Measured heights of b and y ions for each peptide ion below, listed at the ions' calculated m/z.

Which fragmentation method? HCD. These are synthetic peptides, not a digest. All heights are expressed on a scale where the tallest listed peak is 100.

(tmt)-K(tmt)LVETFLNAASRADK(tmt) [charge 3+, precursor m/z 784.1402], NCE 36
mz[376.276] = 100 <y1>
mz[515.339] = 25 <b5++>
mz[562.340] = 12 <y3>
mz[587.428] = 25 <b1>
mz[588.873] = 25 <b6++>
mz[645.415] = 38 <b7++>
mz[702.437] = 38 <b8++>
mz[711.899] = 12 <y11++>
mz[737.955] = 25 <b9++>
mz[773.474] = 12 <b10++>
mz[882.496] = 12 <y14++>
mz[988.073] = 38 <b14++>

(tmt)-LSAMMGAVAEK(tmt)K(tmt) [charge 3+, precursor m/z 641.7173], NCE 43
mz[343.254] = 90 <b1>
mz[367.270] = 33 <y2++>
mz[376.276] = 83 <y1>
mz[430.286] = 78 <b2>
mz[431.792] = 10 <y3++>
mz[467.310] = 28 <y4++>
mz[501.323] = 98 <b3>
mz[516.845] = 14 <y5++>
mz[552.363] = 9 <y6++>
mz[580.874] = 24 <y7++>
mz[632.364] = 100 <b4>
mz[646.394] = 23 <y8++>
mz[711.914] = 13 <y9++>
mz[733.534] = 21 <y2>
mz[747.433] = 8 <y10++>
mz[763.404] = 26 <b5>
mz[774.438] = 5 <b11++>
mz[790.949] = 20 <y11++>
mz[820.426] = 54 <b6>
mz[862.576] = 16 <y3>
mz[891.463] = 50 <b7>
mz[933.613] = 37 <y4>
mz[990.531] = 20 <b8>
mz[1032.682] = 11 <y5>
mz[1061.568] = 9 <b9>
mz[1103.719] = 7 <y6>
mz[1160.740] = 21 <y7>
mz[1190.611] = 8 <b10>
mz[1291.781] = 9 <y8>

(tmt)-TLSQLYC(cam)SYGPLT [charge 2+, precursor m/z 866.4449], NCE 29
mz[330.202] = 74 <y3>
mz[331.218] = 7 <b1>
mz[387.224] = 53 <y4>
mz[444.302] = 10 <b2>
mz[531.334] = 8 <b3>
mz[550.287] = 16 <y5>
mz[659.393] = 25 <b4>
mz[772.477] = 64 <b5>
mz[935.540] = 66 <b6>
mz[1095.571] = 52 <b7>
mz[1182.603] = 52 <b8>
mz[1345.666] = 58 <b9>
mz[1402.687] = 100 <b10>

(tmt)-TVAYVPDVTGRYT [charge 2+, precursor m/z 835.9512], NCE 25
mz[283.129] = 6 <y2>
mz[331.218] = 53 <b1>
mz[430.286] = 55 <b2>
mz[439.230] = 3 <y3>
mz[496.251] = 5 <y4>
mz[501.323] = 55 <b3>
mz[597.299] = 8 <y5>
mz[664.387] = 49 <b4>
mz[694.890] = 50 <b11++>
mz[696.367] = 100 <y6>
mz[763.455] = 89 <b5>
mz[776.422] = 25 <b12++>
mz[811.394] = 2 <y7>
mz[908.447] = 47 <y8>
mz[975.535] = 41 <b7>
mz[1007.516] = 11 <y9>
mz[1170.579] = 13 <y10>
mz[1241.616] = 15 <y11>
mz[1340.684] = 8 <y12>

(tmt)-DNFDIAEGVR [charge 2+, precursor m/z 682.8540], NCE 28
mz[175.119] = 29 <y1>
mz[331.209] = 63 <y3>
mz[345.197] = 24 <b1>
mz[453.738] = 3 <y8++>
mz[459.240] = 9 <b2>
mz[531.289] = 4 <y5>
mz[606.308] = 4 <b3>
mz[644.373] = 96 <y6>
mz[721.335] = 100 <b4>
mz[759.400] = 6 <y7>
mz[834.419] = 18 <b5>
mz[905.457] = 16 <b6>
mz[906.468] = 13 <y8>
mz[1020.511] = 16 <y9>
mz[1034.499] = 38 <b7>
mz[1091.521] = 18 <b8>
mz[1190.589] = 13 <b9>

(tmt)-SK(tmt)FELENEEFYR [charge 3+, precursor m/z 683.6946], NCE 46
mz[175.119] = 100 <y1>
mz[243.129] = 10 <y3++>
mz[317.202] = 21 <b1>
mz[337.734] = 13 <b2++>
mz[338.182] = 18 <y2>
mz[411.268] = 16 <b3++>
mz[475.789] = 92 <b4++>
mz[485.251] = 39 <y3>
mz[532.331] = 29 <b5++>
mz[596.853] = 52 <b6++>
mz[614.293] = 26 <y4>
mz[653.874] = 38 <b7++>
mz[674.460] = 5 <b2>
mz[718.395] = 14 <b8++>
mz[743.336] = 10 <y5>
mz[782.917] = 2 <b9++>
mz[821.529] = 4 <b3>
mz[857.379] = 22 <y6>
mz[950.571] = 9 <b4>
mz[986.421] = 10 <y7>
mz[1063.655] = 3 <b5>
mz[1099.505] = 15 <y8>
mz[1192.698] = 2 <b6>
mz[1306.741] = 1 <b7>
mz[1375.616] = 5 <y10>

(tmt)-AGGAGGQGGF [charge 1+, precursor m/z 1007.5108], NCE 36
mz[166.086] = 4 <y1>
mz[280.129] = 5 <y3>
mz[301.207] = 60 <b1>
mz[358.229] = 38 <b2>
mz[415.250] = 82 <b3>
mz[486.287] = 61 <b4>
mz[543.309] = 100 <b5>
mz[600.330] = 52 <b6>
mz[707.311] = 5 <y9>
mz[728.389] = 74 <b7>
mz[785.410] = 29 <b8>
mz[842.432] = 14 <b9>

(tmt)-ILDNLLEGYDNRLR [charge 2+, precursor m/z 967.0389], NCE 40
mz[175.119] = 38 <y1>
mz[288.203] = 19 <y2>
mz[343.254] = 88 <b1>
mz[444.304] = 7 <y3>
mz[456.338] = 33 <b2>
mz[558.347] = 38 <y4>
mz[571.365] = 100 <b3>
mz[681.860] = 10 <y11++>
mz[685.408] = 52 <b4>
mz[798.492] = 39 <b5>
mz[823.441] = 4 <b12++>
mz[879.983] = 4 <b13++>
mz[893.459] = 11 <y7>
mz[911.576] = 22 <b6>
mz[1040.619] = 15 <b7>
mz[1097.640] = 9 <b8>
mz[1260.704] = 3 <b9>
mz[1362.712] = 3 <y11>
mz[1375.731] = 8 <b10>

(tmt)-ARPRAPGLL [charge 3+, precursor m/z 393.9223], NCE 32
mz[132.102] = 80 <y1>
mz[229.158] = 34 <b2++>
mz[245.186] = 9 <y2>
mz[301.207] = 5 <b1>
mz[355.735] = 18 <b4++>
mz[391.253] = 11 <b5++>
mz[399.260] = 9 <y4>
mz[439.780] = 9 <b6++>
mz[440.280] = 7 <y8++>
mz[457.308] = 2 <b2>
mz[468.290] = 100 <b7++>
mz[524.833] = 23 <b8++>
mz[723.451] = 11 <y7>

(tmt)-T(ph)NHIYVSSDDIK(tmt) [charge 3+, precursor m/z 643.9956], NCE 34
mz[331.647] = 100 <b3++>
mz[376.276] = 35 <y1>
mz[388.189] = 48 <b4++>
mz[411.184] = 3 <b1>
mz[469.720] = 31 <b5++>
mz[489.360] = 30 <y2>
mz[519.255] = 6 <b6++>
mz[525.227] = 3 <b2>
mz[562.771] = 1 <b7++>
mz[604.387] = 17 <y3>
mz[662.286] = 25 <b3>
mz[719.414] = 10 <y4>
mz[721.314] = 1 <b10++>
mz[775.370] = 6 <b4>
mz[806.446] = 14 <y5>
mz[893.478] = 30 <y6>
mz[938.433] = 1 <b5>
mz[992.546] = 11 <y7>
mz[1155.609] = 9 <y8>

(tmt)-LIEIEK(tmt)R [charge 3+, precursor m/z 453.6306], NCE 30
mz[175.119] = 17 <y1>
mz[266.692] = 100 <y2++>
mz[331.213] = 1 <y3++>
mz[343.254] = 7 <b1>
mz[387.755] = 48 <y4++>
mz[456.338] = 8 <b2>
mz[508.819] = 7 <y6++>
mz[585.381] = 28 <b3>
mz[592.886] = 15 <b6++>
mz[698.465] = 6 <b4>
mz[827.508] = 16 <b5>

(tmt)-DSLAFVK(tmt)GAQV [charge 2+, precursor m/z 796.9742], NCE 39
mz[246.145] = 2 <y2>
mz[345.197] = 67 <b1>
mz[432.229] = 66 <b2>
mz[545.313] = 67 <b3>
mz[610.376] = 32 <b7++>
mz[616.350] = 100 <b4>
mz[638.887] = 40 <b8++>
mz[674.405] = 27 <b9++>
mz[731.461] = 39 <y5>
mz[738.435] = 20 <b10++>
mz[763.419] = 85 <b5>
mz[830.530] = 16 <y6>
mz[862.487] = 37 <b6>
mz[977.598] = 12 <y7>
mz[1048.635] = 12 <y8>
mz[1161.719] = 4 <y9>
mz[1248.751] = 8 <y10>

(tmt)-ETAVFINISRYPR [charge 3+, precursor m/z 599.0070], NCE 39
mz[175.119] = 86 <y1>
mz[272.172] = 16 <y2>
mz[359.213] = 17 <b1>
mz[435.235] = 14 <y3>
mz[453.251] = 6 <y7++>
mz[460.260] = 15 <b2>
mz[509.793] = 7 <y8++>
mz[531.298] = 73 <b3>
mz[583.327] = 11 <y9++>
mz[630.366] = 100 <b4>
mz[668.380] = 11 <y11++>
mz[678.368] = 26 <y5>
mz[680.893] = 8 <b10++>
mz[718.904] = 31 <y12++>
mz[777.434] = 60 <b5>
mz[810.951] = 24 <b12++>
mz[890.518] = 11 <b6>
mz[905.495] = 6 <y7>
mz[1004.561] = 7 <b7>

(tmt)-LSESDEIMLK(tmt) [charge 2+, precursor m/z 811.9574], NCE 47
mz[343.254] = 94 <b1>
mz[376.276] = 75 <y1>
mz[430.286] = 49 <b2>
mz[489.360] = 31 <y2>
mz[559.329] = 30 <b3>
mz[620.400] = 19 <y3>
mz[646.361] = 12 <b4>
mz[733.484] = 5 <y4>
mz[761.388] = 100 <b5>
mz[890.430] = 57 <b6>
mz[1003.515] = 10 <b7>
mz[1134.555] = 3 <b8>